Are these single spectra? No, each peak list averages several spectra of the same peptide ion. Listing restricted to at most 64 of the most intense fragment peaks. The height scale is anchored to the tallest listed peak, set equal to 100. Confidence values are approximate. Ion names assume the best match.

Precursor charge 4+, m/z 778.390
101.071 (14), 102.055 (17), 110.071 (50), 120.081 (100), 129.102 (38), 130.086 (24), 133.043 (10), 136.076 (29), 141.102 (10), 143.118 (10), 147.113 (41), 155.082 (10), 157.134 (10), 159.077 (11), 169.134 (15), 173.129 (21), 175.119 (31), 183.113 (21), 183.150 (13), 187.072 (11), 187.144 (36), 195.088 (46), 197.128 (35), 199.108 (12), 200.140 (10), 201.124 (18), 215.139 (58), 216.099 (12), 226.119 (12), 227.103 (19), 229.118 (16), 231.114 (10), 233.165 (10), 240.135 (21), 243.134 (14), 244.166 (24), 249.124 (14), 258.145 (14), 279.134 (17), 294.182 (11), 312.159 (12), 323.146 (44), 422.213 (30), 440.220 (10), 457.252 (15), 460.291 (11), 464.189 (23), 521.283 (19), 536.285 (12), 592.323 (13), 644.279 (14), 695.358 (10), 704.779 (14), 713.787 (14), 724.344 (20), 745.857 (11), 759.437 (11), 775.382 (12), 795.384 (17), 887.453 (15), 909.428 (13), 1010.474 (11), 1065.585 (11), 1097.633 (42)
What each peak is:
147.113,y1 +K
294.182,y2 +F
536.285,y4 +NQ
724.344,y6 +GM
795.384,y7 +A
909.428,y8 +N
1010.474,y9 +T
195.088,b2 +GH
323.146,b3 +Q
422.213,b4 +V
521.283,b5 +V
592.323,b6 +A
129.102,y1-H2O
130.086,y1-NH3
240.135,internal-VAS-H2O
258.145,internal-VAS
101.071,Imm-Q
110.071,Imm-H
120.081,Imm-F
Best hit: GHQVVASSSLVPHN(deam)DPTLLFTNAGMNQFK (90%)
Calculated mass: 3109.5291 Da | Share of listed intensity explained: 41% | From protein: Alanine--tRNA ligase (alaS, P00957) | Residues: 20-48

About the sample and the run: This one is from Escherichia coli. Peptide fragmentation: HCD.